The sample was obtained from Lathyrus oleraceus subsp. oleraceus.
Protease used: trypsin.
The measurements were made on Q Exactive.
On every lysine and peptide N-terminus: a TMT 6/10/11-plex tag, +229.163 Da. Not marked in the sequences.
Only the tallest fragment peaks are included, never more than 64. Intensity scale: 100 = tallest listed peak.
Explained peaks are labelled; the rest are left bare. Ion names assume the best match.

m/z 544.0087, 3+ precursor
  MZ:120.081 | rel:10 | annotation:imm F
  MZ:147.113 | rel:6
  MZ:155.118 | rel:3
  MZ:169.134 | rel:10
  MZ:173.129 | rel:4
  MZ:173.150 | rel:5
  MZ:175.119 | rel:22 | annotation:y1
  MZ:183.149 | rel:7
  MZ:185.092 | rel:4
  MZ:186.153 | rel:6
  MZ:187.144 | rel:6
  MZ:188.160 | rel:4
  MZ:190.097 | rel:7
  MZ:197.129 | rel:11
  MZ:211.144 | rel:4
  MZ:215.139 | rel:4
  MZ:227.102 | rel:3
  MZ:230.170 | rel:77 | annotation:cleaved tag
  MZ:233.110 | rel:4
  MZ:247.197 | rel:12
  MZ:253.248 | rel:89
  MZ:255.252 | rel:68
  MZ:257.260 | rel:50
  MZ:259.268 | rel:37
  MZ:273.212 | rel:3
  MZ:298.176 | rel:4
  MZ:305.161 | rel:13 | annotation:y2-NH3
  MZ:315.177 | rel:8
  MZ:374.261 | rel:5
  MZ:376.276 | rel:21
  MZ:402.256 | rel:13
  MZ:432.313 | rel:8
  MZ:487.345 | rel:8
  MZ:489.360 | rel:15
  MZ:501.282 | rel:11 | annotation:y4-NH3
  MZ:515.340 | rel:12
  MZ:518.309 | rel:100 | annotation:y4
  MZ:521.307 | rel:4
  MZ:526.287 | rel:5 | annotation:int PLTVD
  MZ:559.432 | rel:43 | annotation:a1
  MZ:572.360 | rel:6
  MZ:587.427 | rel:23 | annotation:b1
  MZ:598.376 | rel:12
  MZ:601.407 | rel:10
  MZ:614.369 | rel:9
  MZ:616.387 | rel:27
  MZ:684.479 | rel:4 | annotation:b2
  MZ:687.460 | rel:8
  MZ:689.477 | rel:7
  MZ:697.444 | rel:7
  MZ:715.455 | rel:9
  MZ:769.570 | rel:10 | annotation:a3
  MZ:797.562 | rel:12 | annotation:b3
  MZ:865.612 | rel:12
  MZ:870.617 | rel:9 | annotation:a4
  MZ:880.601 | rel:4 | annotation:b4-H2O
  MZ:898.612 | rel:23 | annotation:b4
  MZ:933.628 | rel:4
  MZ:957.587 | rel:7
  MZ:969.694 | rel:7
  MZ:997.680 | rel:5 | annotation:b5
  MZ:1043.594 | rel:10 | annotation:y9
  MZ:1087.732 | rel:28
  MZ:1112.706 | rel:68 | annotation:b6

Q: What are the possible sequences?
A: KPLTVDPVFR
Estimated confidence: 0.99
Close rivals: none in contention